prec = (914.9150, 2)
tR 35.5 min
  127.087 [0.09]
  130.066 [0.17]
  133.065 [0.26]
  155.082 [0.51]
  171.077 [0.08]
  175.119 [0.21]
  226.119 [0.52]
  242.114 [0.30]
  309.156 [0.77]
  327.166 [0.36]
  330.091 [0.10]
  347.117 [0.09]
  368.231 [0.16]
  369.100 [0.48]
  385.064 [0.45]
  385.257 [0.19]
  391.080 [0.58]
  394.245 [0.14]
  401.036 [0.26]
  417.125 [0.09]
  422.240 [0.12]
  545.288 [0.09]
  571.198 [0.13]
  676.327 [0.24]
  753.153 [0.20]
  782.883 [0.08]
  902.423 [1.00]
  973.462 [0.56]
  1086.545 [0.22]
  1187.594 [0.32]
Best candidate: C[Pyro-carbamidomethyl]WSPGATIAPEMC[Carbamidomethyl]PIR
P(correct): 0.75
Fragment ions: 902.423 is y7; 973.462 is y8; 226.119 is internal-PGA; 327.166 is internal-PGAT; 1187.594 is y10; 242.114 is internal-SPG; 676.327 is y5; 1086.545 is y9; 175.119 is y1; 385.257 is y3; 368.231 is y3-17; 571.198 is b5; 330.091 is b2; 545.288 is y4; 417.125 is b3

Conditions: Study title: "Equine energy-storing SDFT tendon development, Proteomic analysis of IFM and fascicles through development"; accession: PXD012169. The sample analysed here came from Equus caballus. Sample conditions: material: superficial digital flexor tendon interfascicular matrix. Digestion was done with trypsin. The peptides were measured on Q Exactive.